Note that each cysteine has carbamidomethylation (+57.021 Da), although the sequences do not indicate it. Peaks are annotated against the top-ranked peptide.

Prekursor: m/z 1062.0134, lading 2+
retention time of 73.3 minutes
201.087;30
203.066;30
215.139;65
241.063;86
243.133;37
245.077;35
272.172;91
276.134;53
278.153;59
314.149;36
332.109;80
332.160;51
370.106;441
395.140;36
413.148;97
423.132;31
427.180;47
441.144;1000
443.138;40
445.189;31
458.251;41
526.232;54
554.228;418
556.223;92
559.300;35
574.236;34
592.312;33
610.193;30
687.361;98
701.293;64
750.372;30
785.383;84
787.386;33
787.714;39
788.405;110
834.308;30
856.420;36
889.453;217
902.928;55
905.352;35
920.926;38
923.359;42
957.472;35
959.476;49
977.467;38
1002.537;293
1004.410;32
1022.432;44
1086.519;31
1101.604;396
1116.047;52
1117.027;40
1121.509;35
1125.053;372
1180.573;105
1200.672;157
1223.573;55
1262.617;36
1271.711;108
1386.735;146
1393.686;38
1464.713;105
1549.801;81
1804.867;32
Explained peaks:
ion	m/z
a2	215.139
b2	243.133
y2	272.172
internal SDE	332.109
b4-18	427.180
b4	445.189
y3	458.251
b5-18	556.223
y4	559.300
b5	574.236
y6	687.361
y7	788.405
b7-18	834.308
y8	889.453
b8-18	905.352
b8	923.359
y9	1002.537
b9	1022.432
y10	1101.604
b10	1121.509
y11	1200.672
y12	1271.711
y13	1386.735
y14	1549.801
Ranking:
1. ELSDEYDAVVLTTGATWPR (very strong)
PTMs: none; Elemental formula: C94H143N23O33; Precursor mass error: -4.5 ppm; Share of listed intensity explained: 37%; Protein match: Glutamate synthase [NADH] (PSYICH_LOCUS5645, A0A9P0GCQ0); Organism: Psylliodes chrysocephalus; Neutral mass: 2122.012 Da; Residues the ladder does not order: E1-L2, S3-D4, G14-A15, P18-R19

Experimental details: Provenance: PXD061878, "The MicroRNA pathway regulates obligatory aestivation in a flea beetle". The biological source of the sample is Psylliodes chrysocephalus. Conditions of this sample: material: whole body, adult females (pool of 4). The digest was prepared with trypsin. Spectra from Q Exactive, fragmentation method HCD.